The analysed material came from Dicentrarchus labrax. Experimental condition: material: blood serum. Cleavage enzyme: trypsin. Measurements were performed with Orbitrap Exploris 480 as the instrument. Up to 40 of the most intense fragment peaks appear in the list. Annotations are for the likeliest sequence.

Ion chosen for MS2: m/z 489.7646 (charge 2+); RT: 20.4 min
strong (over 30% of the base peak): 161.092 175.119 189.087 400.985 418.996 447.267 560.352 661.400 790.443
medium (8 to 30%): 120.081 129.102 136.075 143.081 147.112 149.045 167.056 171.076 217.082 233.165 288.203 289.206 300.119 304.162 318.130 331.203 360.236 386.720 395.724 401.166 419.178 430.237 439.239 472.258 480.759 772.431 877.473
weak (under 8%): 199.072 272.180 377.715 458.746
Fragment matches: 175.119 (y1 +R) | 360.236 (y3 +GK) | 447.267 (y4 +S) | 560.352 (y5 +I) | 661.400 (y6 +T) | 331.203 (y6^2+) | 790.443 (y7 +E) | 395.724 (y7^2+) | 877.473 (y8 +S) | 439.239 (y8^2+) | 189.087 (b2 +TS) | 318.130 (b3 +E) | 419.178 (b4 +T) | 430.237 (y4-NH3) | 772.431 (y7-H2O) | 386.720 (y7-H2O^2+) | 171.076 (b2-H2O) | 300.119 (b3-H2O) | 401.166 (b4-H2O) | 161.092 (a2) | 480.759 (precursor-H2O^2+) | 199.072 (int. SE-H2O) | 217.082 (int. SE)
Possible peptides: {"TSETISGKR": 0.99}
Calculated monoisotopic mass: 977.5142 Da; Error: +0.5 ppm; Bond coverage: 7 of 8; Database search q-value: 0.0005; From protein: Plasminogen (plg, A0A8C4EPU0); Residues: 393-401; Peptide ends: one end was not made by the enzyme; Residues the ladder does not order: G7-K8